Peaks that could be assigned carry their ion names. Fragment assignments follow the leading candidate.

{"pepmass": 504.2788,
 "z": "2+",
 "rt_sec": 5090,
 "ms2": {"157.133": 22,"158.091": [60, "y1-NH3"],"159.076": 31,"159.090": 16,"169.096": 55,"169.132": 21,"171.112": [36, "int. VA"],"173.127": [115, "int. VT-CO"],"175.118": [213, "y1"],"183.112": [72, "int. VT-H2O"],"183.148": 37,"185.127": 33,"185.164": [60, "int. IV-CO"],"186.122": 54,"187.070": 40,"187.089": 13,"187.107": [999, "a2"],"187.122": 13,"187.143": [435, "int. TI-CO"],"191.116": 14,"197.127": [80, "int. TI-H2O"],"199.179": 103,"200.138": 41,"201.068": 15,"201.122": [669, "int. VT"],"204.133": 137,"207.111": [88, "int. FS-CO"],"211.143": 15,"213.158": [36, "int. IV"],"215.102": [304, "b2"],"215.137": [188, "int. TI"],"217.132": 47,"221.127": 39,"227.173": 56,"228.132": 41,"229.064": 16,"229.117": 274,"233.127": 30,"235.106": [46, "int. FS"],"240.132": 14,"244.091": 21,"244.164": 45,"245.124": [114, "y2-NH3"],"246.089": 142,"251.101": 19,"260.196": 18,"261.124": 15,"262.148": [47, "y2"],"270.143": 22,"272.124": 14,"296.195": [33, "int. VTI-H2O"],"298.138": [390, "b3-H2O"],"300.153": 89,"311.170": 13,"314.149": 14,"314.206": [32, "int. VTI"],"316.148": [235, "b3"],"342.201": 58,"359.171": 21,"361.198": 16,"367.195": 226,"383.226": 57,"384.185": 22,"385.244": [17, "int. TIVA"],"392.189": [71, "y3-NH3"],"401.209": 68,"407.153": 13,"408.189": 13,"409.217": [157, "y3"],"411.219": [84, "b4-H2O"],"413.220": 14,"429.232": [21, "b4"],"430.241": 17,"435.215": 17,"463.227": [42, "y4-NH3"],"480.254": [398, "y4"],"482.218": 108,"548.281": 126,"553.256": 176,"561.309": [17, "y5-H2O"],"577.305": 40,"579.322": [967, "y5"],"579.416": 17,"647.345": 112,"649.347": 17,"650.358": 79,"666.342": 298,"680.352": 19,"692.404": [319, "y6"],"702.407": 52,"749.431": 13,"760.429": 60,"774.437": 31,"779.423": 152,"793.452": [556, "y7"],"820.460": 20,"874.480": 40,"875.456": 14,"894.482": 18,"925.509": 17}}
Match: DVTIVAFSR (99%)
Chemical formula: C45H74N12O14
Theoretical neutral mass: 1006.5447 Da
Mass error: -1.7 ppm
Residues the ladder does not order: D1-V2

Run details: Cleaved with trypsin. Instrument = Q Exactive; fragmentation = HCD.